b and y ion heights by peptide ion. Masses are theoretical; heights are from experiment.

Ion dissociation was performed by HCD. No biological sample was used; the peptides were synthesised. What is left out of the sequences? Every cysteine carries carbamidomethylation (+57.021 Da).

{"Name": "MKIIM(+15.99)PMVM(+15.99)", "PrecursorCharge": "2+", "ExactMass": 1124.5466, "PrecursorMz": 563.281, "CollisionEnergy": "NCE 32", "peaks": [[166.053,100,"y_1"],[260.143,14,"b_2"],[265.122,50,"y_2"],[317.177,7,"b_5++"],[365.703,12,"b_6++"],[373.227,16,"b_3"],[396.162,5,"y_3"],[486.311,10,"b_4"],[493.215,57,"y_4"],[633.346,21,"b_5"],[640.250,7,"y_5"],[730.399,4,"b_6"],[861.440,13,"b_7"],[866.418,9,"y_7"],[960.508,12,"b_8"],[994.513,2,"y_8"]]}

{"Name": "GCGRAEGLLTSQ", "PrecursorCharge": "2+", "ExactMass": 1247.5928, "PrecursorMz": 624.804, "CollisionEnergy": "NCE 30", "peaks": [[147.076,100,"y_1"],[234.108,98,"y_2"],[335.156,19,"y_3"],[401.187,7,"b_8++"],[448.240,12,"y_4"],[457.729,6,"b_9++"],[508.253,9,"b_10++"],[631.262,16,"b_6"],[801.367,68,"b_8"],[914.451,100,"b_9"],[1015.499,56,"b_10"],[1031.548,9,"y_10"],[1102.531,24,"b_11"]]}

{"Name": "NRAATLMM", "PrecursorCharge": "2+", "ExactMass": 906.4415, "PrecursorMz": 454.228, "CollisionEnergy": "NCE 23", "peaks": [[150.058,44,"y_1"],[281.099,29,"y_2"],[314.182,4,"b_6++"],[379.703,7,"b_7++"],[413.226,4,"b_4"],[514.273,10,"b_5"],[627.357,100,"b_6"],[758.398,80,"b_7"]]}

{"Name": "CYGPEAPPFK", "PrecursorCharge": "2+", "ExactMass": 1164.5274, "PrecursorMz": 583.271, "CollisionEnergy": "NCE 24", "peaks": [[147.113,6,"y_1"],[294.181,2,"y_2"],[324.101,35,"b_2"],[381.123,26,"b_3"],[391.234,6,"y_3"],[393.213,7,"y_7++"],[421.724,6,"y_8++"],[488.287,42,"y_4"],[503.256,3,"y_9++"],[559.324,13,"y_5"],[607.218,3,"b_5"],[678.255,11,"b_6"],[688.366,2,"y_6"],[775.308,2,"b_7"],[785.419,35,"y_7"],[842.441,100,"y_8"],[1005.504,5,"y_9"],[1019.429,2,"b_9"]]}

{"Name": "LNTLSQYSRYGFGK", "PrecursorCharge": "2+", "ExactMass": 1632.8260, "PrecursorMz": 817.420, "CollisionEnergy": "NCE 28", "peaks": [[147.113,9,"y_1"],[204.134,35,"y_2"],[228.134,41,"b_2"],[329.182,66,"b_3"],[351.203,11,"y_3"],[408.224,16,"y_4"],[442.266,6,"b_4"],[529.298,4,"b_5"],[553.275,4,"y_9++"],[571.287,13,"y_5"],[596.791,18,"y_10++"],[642.323,3,"b_11++"],[653.333,20,"y_11++"],[657.357,4,"b_6"],[703.857,54,"y_12++"],[715.857,2,"b_12++"],[727.389,10,"y_6"],[744.367,4,"b_13++"],[760.878,33,"y_13++"],[814.421,41,"y_7"],[820.420,4,"b_7"],[907.452,2,"b_8"],[977.484,45,"y_8"],[1063.553,11,"b_9"],[1105.542,33,"y_9"],[1192.575,100,"y_10"],[1226.616,9,"b_10"],[1283.638,11,"b_11"],[1305.659,23,"y_11"],[1406.706,18,"y_12"],[1430.706,20,"b_12"],[1487.728,8,"b_13"],[1520.749,2,"y_13"]]}

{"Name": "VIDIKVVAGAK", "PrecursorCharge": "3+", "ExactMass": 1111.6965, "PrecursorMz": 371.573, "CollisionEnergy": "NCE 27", "peaks": [[147.113,28,"y_1"],[213.160,20,"b_2"],[218.150,8,"y_2"],[275.171,18,"y_3"],[328.187,7,"b_3"],[336.724,41,"y_7++"],[346.208,34,"y_4"],[393.266,73,"y_8++"],[441.271,3,"b_4"],[445.277,48,"y_5"],[450.779,100,"y_9++"],[507.321,81,"y_10++"],[544.345,89,"y_6"],[569.366,6,"b_5"],[668.434,7,"b_6"],[672.440,65,"y_7"],[785.524,10,"y_8"],[900.551,8,"y_9"]]}